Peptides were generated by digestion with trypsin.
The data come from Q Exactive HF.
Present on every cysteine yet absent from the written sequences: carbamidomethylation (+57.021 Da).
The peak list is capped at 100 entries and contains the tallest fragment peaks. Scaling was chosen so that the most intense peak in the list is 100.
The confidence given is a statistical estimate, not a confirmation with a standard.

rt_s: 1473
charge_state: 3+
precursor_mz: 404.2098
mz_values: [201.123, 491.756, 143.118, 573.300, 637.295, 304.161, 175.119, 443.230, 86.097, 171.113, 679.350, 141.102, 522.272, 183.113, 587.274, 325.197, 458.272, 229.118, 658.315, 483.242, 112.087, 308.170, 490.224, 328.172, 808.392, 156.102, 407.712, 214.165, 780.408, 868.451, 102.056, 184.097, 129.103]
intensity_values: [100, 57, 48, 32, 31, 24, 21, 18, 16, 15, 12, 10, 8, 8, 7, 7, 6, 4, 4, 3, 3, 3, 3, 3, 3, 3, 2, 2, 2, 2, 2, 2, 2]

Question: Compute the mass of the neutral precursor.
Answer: In daltons, 1209.608, from (m/z − 1.00728) × 3.

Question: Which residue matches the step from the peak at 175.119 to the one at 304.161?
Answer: The peaks are 129.042 apart, matching glutamate (E) with residue mass 129.043.

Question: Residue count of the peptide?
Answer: It has 11 residues.

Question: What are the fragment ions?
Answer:
y1 +R	175.12
y2 +E	304.16
y4 +GE	490.22
y5 +P	587.27
y6 +A	658.32
y7++ +R	407.71
y8++ +A	443.23
y9++ +P	491.76
y9+++	328.17
b2 +DL	229.12
y9-NH3++	483.24
a2	201.12
int(PAR)	325.20
Imm-L/I	86.10
Imm-E	102.06
Imm-R-NH3	112.09

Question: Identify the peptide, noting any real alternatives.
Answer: DLPARAPGEER 99%